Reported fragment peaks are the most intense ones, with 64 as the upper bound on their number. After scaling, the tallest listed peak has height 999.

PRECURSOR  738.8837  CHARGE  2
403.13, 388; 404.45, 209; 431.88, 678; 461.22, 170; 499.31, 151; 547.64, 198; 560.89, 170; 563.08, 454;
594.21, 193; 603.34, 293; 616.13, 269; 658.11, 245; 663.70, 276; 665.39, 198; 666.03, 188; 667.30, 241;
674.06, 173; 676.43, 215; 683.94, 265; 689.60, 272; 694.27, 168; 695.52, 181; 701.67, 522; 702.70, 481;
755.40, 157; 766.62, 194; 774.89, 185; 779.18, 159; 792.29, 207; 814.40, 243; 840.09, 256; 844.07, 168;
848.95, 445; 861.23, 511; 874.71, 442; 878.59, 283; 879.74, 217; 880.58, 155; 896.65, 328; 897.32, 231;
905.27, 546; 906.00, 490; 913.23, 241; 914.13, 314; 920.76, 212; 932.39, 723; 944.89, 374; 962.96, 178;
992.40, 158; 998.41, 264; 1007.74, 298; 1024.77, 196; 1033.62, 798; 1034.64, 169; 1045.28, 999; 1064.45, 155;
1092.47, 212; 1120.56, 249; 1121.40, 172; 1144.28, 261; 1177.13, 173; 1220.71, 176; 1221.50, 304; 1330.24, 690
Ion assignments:
y10	1045.28
y9	932.39
b12	1330.24
b3	431.88
y8	861.23
y5	563.08
b8	914.13
b5	616.13
y11	1144.28
Leading candidate: (cam)-C(cam)DVIAQGIVM(ox)AVK (0.50)

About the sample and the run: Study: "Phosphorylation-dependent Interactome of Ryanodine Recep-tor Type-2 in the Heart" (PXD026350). Derived from Mus musculus. Sample details: material: heart ventricle lysate. For digestion, trypsin was used. Spectra were recorded on LTQ Orbitrap Discovery using CID fragmentation. The fragment scans are low resolution (about ±0.5 m/z).